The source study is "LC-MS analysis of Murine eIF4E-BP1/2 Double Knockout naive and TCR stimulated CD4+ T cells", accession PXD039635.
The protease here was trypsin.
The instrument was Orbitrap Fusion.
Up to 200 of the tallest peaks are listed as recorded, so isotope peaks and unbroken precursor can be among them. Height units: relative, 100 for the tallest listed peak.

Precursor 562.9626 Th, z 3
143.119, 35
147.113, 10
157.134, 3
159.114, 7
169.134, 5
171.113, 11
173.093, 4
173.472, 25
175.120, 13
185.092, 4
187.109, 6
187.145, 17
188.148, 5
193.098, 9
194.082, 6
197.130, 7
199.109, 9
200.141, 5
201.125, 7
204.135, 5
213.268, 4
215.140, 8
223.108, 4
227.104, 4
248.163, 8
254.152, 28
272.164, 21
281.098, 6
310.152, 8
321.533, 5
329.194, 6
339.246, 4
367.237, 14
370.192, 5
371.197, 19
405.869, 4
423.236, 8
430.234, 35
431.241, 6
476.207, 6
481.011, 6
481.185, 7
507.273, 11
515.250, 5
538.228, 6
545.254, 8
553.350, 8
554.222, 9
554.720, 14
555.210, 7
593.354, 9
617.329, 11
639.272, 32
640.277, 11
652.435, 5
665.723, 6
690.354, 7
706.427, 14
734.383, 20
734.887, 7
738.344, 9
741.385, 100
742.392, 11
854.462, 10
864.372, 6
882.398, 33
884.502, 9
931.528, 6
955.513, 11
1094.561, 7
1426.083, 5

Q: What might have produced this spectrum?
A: GLATHILVGSVTC(+58.01)ETK, near certain, 98%

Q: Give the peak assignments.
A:
mz,ion
143.119,a2+
147.113,y1+
171.113,b2+
248.163,y2+
310.152,internal ATH
423.236,internal LATH
538.228,y4+
593.354,b6+
639.272,y5+
640.277,y5+ M+1
706.427,b7+
738.344,y6+
864.372,y8-H2O+
882.398,y8+
931.528,b10-H2O+
1094.561,y10+

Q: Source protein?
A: Rho family-interacting cell polarization regulator 2 (Ripor2, Q80U16), residues 297 to 312.

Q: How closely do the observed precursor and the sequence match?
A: The calculated m/z comes out at 562.9626, for an error of +0.1 ppm.

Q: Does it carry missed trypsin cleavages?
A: There are none.